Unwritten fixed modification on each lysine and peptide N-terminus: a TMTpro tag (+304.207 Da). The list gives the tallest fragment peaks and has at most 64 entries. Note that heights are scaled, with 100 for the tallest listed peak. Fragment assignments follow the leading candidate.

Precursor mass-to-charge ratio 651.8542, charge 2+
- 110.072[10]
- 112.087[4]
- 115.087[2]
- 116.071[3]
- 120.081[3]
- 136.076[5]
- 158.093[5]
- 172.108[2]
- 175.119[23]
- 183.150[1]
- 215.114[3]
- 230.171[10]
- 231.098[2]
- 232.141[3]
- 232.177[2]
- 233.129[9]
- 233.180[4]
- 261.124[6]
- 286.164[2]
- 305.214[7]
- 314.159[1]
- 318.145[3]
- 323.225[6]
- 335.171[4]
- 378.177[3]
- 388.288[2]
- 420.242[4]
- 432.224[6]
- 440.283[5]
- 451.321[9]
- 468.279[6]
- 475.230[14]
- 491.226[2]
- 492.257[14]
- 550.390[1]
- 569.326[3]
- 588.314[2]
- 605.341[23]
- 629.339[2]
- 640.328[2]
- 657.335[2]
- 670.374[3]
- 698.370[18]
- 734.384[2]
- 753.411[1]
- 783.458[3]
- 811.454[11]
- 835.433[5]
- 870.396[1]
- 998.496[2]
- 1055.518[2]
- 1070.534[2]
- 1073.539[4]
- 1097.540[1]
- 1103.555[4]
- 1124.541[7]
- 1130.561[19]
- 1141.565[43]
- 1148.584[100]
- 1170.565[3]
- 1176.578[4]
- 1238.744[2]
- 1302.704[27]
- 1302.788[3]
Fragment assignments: {"175.119": "y1 +R", "232.141": "y2 +G", "492.257": "y4 +PY", "605.341": "y5 +L", "734.384": "y6 +E", "835.433": "y7 +T", "468.279": "b1 +Y", "569.326": "b2 +T", "698.370": "b3 +E", "811.454": "b4 +L", "158.093": "y1-NH3", "215.114": "y2-NH3", "378.177": "y3-NH3", "475.230": "y4-NH3", "588.314": "y5-NH3", "440.283": "a1", "670.374": "a3", "783.458": "a4", "1302.704": "precursor", "318.145": "int. PYG", "112.087": "imm R-NH3", "136.076": "imm Y", "305.214": "tag ion"}
Top candidate: YTELPYGR - 0.99
Chemical formula: C54[13C]7H92N12[15N]2O17 | Theoretical neutral mass: 1301.6940 Da | Explained intensity: 39% | Protein match: Cathepsin S (CTSS, P25774) | Position in protein: 227-234 | Species: Homo sapiens | Precursor neutral mass: 1301.694 Da

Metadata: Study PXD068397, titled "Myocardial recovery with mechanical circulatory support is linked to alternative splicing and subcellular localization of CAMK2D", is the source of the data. This sample is of Homo sapiens origin. The study seeks molecular signatures of myocardial recovery (reverse remodeling) after left ventricular assist device support in heart failure. Paired pre- and post-LVAD myocardial samples from responders and non-responders, plus non-failing control hearts, were profiled by RNA-seq and TMT proteomics and phosphoproteomics, with follow-up in rodent cardiomyocytes and engineered heart tissues. Digestion enzyme: trypsin. These spectra were measured on Q Exactive HF-X. Fragment m/z values are singly charged equivalents where a charge could be assigned, and as recorded otherwise.